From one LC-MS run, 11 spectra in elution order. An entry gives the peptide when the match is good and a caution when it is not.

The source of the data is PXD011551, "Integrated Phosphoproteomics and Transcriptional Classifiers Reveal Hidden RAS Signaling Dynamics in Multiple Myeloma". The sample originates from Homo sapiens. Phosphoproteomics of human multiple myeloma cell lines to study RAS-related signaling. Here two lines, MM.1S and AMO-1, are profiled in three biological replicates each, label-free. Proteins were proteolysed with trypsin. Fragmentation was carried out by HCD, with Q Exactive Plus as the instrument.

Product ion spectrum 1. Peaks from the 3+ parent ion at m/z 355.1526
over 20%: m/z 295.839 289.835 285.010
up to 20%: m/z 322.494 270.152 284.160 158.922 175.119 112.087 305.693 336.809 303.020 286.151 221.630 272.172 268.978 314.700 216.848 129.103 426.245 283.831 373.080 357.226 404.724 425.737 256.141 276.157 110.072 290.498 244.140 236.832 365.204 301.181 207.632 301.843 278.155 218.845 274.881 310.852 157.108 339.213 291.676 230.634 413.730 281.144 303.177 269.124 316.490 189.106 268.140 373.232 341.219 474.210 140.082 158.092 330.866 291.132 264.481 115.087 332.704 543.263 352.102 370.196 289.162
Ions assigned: y1 at 175.12, b2 at 286.15, b3 2+ at 221.63, y1-H2O at 157.11, y1-NH3 at 158.09, y2-H3PO4 at 244.14, y3-H3PO4 at 357.23, b2-H2O at 268.14, b2-NH3 at 269.12, b4-H3PO4 2+ at 256.14, prec-H3PO4 3+ at 322.49, imm(R-NH3) at 112.09
Candidate peptides:
  RERS(+79.97)LS(+79.97)R [probable]
Precursor error: -1.2 ppm
Order not fixed by the main ion series: R1-E2, S4-S6

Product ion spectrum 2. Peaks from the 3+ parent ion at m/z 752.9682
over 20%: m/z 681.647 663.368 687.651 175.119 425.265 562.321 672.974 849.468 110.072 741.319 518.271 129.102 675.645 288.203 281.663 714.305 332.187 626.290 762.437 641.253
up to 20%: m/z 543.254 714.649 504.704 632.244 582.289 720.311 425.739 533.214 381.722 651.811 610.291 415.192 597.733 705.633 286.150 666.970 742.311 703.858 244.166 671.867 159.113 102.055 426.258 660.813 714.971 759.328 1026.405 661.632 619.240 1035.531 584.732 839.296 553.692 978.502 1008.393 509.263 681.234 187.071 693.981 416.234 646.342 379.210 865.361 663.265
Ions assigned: y1 at 175.12, y2 at 288.20, y3 at 425.27, y4 at 562.32, y4 2+ at 281.66, y5 at 663.37, y5 2+ at 332.19, y6 at 762.44, y6 2+ at 381.72, y7 at 849.47, y8 at 978.50, y9 at 1035.53, y9 2+ at 518.27, b2 at 286.15, b3 at 415.19, b4 at 543.25, b6 at 839.30, y5-NH3 at 646.34, y7-H2O 2+ at 416.23, y9-H2O 2+ at 509.26, y11-H3PO4 2+ at 610.29, y12-H3PO4 2+ at 660.81, b5-H3PO4 at 626.29, b6-H3PO4 at 741.32, prec-H3PO4 3+ at 720.31, internal GE at 187.07, imm(E) at 102.06, imm(H) at 110.07
Candidate peptides:
  REEQT(+79.97)DTS(+79.97)DGESVTHHIR [probable]
  REEQTDT(+79.97)S(+79.97)DGESVTHHIR [outside chance]
  REEQT(+79.97)DT(+79.97)SDGESVTHHIR [outside chance]
Precursor error: -0.8 ppm
Order not fixed by the main ion series: R1-E2, T5-D6, T7-D9

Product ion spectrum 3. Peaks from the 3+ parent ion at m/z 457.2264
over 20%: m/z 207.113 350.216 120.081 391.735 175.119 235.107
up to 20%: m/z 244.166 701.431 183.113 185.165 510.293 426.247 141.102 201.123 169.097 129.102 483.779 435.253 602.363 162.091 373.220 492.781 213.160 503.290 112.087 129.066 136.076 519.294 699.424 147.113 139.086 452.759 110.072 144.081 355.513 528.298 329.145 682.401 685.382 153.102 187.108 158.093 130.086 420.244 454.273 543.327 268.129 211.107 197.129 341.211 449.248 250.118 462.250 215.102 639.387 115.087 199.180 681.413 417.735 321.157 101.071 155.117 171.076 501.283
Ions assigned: y1 at 175.12, y6 at 699.42, y6 2+ at 350.22, y9 3+ at 355.51, b2 at 235.11, y1-NH3 at 158.09, y6-H2O at 681.41, y6-NH3 at 682.40, y6-H2O 2+ at 341.21, y7-H3PO4 2+ at 391.74, y8-H3PO4 2+ at 435.25, y9-H3PO4 2+ at 483.78, y10-H3PO4 2+ at 519.29, a2 at 207.11, internal AP-CO at 141.10, internal AP at 169.10, imm(R-NH3) at 112.09, imm(F) at 120.08
Candidate peptides:
  SFAPST(+79.97)PLTGRR [probable]
  SFAPS(+79.97)TPLTGRR [outside chance]
Precursor error: +1.6 ppm
Order not fixed by the main ion series: S1-F2, P4-T6, P7-R11

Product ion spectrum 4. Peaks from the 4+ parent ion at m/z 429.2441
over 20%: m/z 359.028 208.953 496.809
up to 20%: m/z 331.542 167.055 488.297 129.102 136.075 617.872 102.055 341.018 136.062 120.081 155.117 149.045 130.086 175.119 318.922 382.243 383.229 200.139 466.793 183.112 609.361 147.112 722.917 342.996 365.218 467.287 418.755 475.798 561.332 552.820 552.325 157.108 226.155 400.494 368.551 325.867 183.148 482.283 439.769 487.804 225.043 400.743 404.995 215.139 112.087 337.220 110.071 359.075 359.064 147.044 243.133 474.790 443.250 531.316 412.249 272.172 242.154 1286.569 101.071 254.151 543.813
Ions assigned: y1 at 175.12, y2 at 272.17, y8 2+ at 496.81, y8 3+ at 331.54, y9 2+ at 561.33, y10 2+ at 617.87, y10 3+ at 412.25, b2 at 200.14, y1-H2O at 157.11, y6-NH3 2+ at 383.23, y7-NH3 2+ at 439.77, y8-H2O 2+ at 487.80, y8-NH3 2+ at 488.30, y9-H2O 2+ at 552.33, y9-NH3 2+ at 552.82, y10-NH3 2+ at 609.36, b2-NH3 at 183.11, b4-H3PO4 at 382.24, imm(E) at 102.06, imm(R-NH3) at 112.09
Candidate peptides:
  KAS(+79.97)ILEPLTRPRPR [probable]
Precursor error: +1.3 ppm
Order not fixed by the main ion series: K1-A2, S3-I4, P7-R12

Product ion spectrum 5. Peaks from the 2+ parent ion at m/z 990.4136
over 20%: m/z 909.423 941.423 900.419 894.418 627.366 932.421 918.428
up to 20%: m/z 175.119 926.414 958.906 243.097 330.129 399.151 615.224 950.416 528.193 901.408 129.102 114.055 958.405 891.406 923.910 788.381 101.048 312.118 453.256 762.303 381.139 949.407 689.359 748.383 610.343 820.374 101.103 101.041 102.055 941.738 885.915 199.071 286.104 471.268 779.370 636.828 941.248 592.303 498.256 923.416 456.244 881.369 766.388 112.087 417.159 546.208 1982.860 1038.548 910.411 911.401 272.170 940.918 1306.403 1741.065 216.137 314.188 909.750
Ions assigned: y1 at 175.12, y5 at 627.37, b1 at 114.06, b2 at 243.10, b3 at 330.13, b4 at 417.16, b5 at 546.21, b8 at 881.37, y2-NH3 at 314.19, y5-NH3 at 610.34, y15-H3PO4 2+ at 820.37, b3-H2O at 312.12, b4-H2O at 399.15, b5-H2O at 528.19, b6-H2O at 615.22, b7-H2O at 762.30, prec-H3PO4 2+ at 941.42, internal PAQR at 453.26, imm(E) at 102.06, imm(R-NH3) at 112.09
Candidate peptides:
  (+42.01)-AESSESFTM(+15.99)ASS(+79.97)PAQRR [probable]
  (+42.01)-AESSES(+79.97)FTM(+15.99)ASSPAQRR [outside chance]
  (+42.01)-AESSESFTM(+15.99)AS(+79.97)SPAQRR [outside chance]
Precursor error: +1.7 ppm
Order not fixed by the main ion series: S6-T8, M9-S12, P13-R16

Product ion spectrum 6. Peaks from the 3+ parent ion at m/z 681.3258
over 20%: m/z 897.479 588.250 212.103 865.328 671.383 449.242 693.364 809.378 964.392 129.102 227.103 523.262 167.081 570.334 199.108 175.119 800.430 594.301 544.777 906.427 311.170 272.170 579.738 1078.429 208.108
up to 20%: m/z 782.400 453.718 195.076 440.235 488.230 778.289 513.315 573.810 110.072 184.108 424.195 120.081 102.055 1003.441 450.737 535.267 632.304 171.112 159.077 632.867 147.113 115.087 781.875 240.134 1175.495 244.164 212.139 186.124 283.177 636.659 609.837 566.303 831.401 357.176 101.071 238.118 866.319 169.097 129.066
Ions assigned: y1 at 175.12, y4 at 513.32, y5 at 570.33, y6 at 671.38, y7 at 800.43, y8 at 897.48, y8 2+ at 449.24, b2 at 159.08, b5 at 424.20, b6 at 523.26, b7 at 594.30, b8 at 693.36, y8-H2O 2+ at 440.24, b3-H2O at 212.10, a7 at 566.30, internal AG at 129.07, internal VA at 171.11, internal PT at 199.11, internal PE at 227.10, imm(Q) at 101.07, imm(E) at 102.06, imm(H) at 110.07
Candidate peptides:
  ASAGHVAVSS(+79.97)PTPETGPLQR [favoured]
  ASAGHVAVS(+79.97)SPTPETGPLQR [outside chance]

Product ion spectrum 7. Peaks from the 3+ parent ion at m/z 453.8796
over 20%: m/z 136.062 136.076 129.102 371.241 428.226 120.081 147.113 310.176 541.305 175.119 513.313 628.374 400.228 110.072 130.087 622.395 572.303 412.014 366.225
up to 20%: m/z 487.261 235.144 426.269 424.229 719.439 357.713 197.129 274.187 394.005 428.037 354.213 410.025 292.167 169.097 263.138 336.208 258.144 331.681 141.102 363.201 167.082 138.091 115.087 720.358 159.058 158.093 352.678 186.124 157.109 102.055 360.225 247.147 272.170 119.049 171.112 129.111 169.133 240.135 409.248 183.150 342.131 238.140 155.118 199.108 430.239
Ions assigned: y1 at 147.11, y2 at 310.18, y3 at 409.25, y4 at 572.30, b2 at 258.14, y1-H2O at 129.10, y1-NH3 at 130.09, y2-H2O at 292.17, b2-H2O at 240.14, imm(E) at 102.06, imm(Y) at 136.08
Candidate peptides:
  KESYS(+79.97)IYVYK [uncertain]
  KESY(+79.97)SIYVYK [uncertain]
  KES(+79.97)YSIYVYK [outside chance]

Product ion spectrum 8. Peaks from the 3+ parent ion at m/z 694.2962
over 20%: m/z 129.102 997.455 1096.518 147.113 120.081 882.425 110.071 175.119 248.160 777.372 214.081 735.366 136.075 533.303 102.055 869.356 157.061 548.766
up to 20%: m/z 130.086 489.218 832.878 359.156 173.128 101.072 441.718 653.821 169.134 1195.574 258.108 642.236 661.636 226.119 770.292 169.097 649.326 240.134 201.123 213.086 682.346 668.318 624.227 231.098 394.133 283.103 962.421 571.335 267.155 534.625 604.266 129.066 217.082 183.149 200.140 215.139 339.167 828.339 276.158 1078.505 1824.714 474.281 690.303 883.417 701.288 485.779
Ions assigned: y1 at 147.11, y2 at 248.16, y4 at 533.30, y4 2+ at 267.16, y6 at 735.37, y7 at 882.43, y7 2+ at 441.72, y8 at 997.46, y9 at 1096.52, y9 2+ at 548.77, y13 2+ at 777.37, y1-H2O at 129.10, y1-NH3 at 130.09, y9-H2O at 1078.51, y11-NH3 2+ at 653.82, b2-H3PO4 at 157.06, b3-H3PO4 at 214.08, prec-H3PO4 3+ at 661.64, internal ET-H2O at 213.09, internal SE at 217.08, internal ET at 231.10, internal EQ at 258.11, internal TEQ at 359.16, imm(Q) at 101.07, imm(E) at 102.06, imm(F) at 120.08
Candidate peptides:
  SS(+79.97)GSETEQVVDFSDRETK [uncertain]
  S(+79.97)SGSETEQVVDFSDRETK [outside chance]
  SSGS(+79.97)ETEQVVDFSDRETK [outside chance]

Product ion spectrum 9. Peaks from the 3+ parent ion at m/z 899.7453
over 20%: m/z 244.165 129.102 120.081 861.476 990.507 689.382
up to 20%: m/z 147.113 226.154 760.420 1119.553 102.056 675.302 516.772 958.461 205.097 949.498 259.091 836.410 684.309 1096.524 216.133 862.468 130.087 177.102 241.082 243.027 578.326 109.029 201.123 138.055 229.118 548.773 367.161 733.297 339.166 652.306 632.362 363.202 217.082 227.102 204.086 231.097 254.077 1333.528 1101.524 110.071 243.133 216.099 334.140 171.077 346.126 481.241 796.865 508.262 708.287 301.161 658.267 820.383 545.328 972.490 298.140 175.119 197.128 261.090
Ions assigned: y1 at 147.11, y2 at 244.17, y5 at 545.33, y6 at 632.36, y7 at 689.38, y8 at 760.42, y10 at 990.51, y11 at 1119.55, b2 at 216.13, b3 at 363.20, b5 at 578.33, b7 at 836.41, b8 at 949.50, b9 at 1096.52, b9 2+ at 548.77, b12 2+ at 733.30, y1-H2O at 129.10, y1-NH3 at 130.09, y2-H2O at 226.15, y10-H2O at 972.49, b11-NH3 at 1333.53, b12-H3PO4 2+ at 684.31, internal SI at 201.12, internal AGS at 216.10, internal DL at 229.12, internal ET at 231.10, internal EE-H2O at 241.08, internal EL at 243.13, internal EE at 259.09, imm(E) at 102.06, imm(F) at 120.08
Candidate peptides:
  KSFSKEELM(+15.99)S(+79.97)SDLEETAGSTSIPK [uncertain]
  KSFSKEELM(+15.99)SS(+79.97)DLEETAGSTSIPK [uncertain]

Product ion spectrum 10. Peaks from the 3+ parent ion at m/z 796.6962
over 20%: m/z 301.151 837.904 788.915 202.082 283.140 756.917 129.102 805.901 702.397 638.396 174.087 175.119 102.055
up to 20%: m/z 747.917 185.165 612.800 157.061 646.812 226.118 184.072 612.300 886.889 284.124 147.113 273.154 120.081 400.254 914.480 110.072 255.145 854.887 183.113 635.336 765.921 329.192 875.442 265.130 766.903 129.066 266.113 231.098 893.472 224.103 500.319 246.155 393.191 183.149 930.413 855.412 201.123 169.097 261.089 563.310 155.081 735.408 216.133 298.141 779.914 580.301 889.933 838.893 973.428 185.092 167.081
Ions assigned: y1 at 175.12, y2 at 246.16, y3 at 393.19, y6 at 702.40, y10 2+ at 612.30, y15 2+ at 886.89, b2 at 202.08, b3 at 301.15, y3-CH4SO at 329.19, y6-CH4SO at 638.40, y10-H3PO4 2+ at 563.31, y10-CH4SO 2+ at 580.30, y11-H3PO4 2+ at 646.81, y15-H3PO4 2+ at 837.90, b2-H2O at 184.07, b3-H2O at 283.14, b3-NH3 at 284.12, a2 at 174.09, a3 at 273.15, internal PG at 155.08, internal LS-H2O at 183.11, internal LS at 201.12, y10 2+ isotope at 612.80
Candidate peptides:
  NSVLSDPGLDS(+79.97)PRTS(+79.97)PVIM(+15.99)AR [favoured]
  NSVLSDPGLDS(+79.97)PRT(+79.97)SPVIM(+15.99)AR [outside chance]

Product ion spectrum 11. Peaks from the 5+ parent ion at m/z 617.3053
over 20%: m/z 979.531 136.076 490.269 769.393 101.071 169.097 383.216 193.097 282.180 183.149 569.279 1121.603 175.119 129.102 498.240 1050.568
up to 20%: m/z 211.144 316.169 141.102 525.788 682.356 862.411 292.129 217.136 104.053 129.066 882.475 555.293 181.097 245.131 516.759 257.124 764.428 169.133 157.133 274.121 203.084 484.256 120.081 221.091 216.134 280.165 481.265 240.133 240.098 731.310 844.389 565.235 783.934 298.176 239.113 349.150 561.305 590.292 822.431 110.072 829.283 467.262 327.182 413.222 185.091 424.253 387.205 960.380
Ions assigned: y1 at 175.12, y3 at 383.22, y4 at 498.24, y5 at 569.28, y6 at 682.36, y7 at 769.39, y8 at 882.48, y9 at 979.53, y9 2+ at 490.27, y9 3+ at 327.18, y10 at 1050.57, y10 2+ at 525.79, y11 at 1121.60, y11 2+ at 561.31, b2 at 216.13, b8 at 960.38, y9-H2O 2+ at 481.27, y16-H2O 2+ at 822.43, b4-NH3 2+ at 240.10, b5-H3PO4 at 565.24, b7-H2O at 829.28, b8-H3PO4 at 862.41, b10-H3PO4 2+ at 516.76, internal PA-CO at 141.10, internal PA at 169.10, internal PL-CO at 183.15, internal PS at 185.09, internal GY-CO at 193.10, internal MA at 203.08, internal PL at 211.14, internal LM-CO at 217.14, internal GY at 221.09, internal AAP at 240.13, internal LM at 245.13, internal QQ at 257.12, internal MAA at 274.12, internal PSL-H2O at 280.17, internal PAL at 282.18, internal YQ at 292.13, internal PSL at 298.18, internal ALM at 316.17, internal GYQ at 349.15, internal ALMA at 387.21, internal PALM at 413.22, internal PALMA at 484.26, internal PALMAA at 555.29, imm(Q) at 101.07, imm(M) at 104.05, imm(H) at 110.07, imm(Y) at 136.08
Candidate peptides:
  SKS(+79.97)LS(+79.97)PSLLGYQQPALMAAPLSLADAHR [favoured]
  S(+79.97)KSLS(+79.97)PSLLGYQQPALMAAPLSLADAHR [outside chance]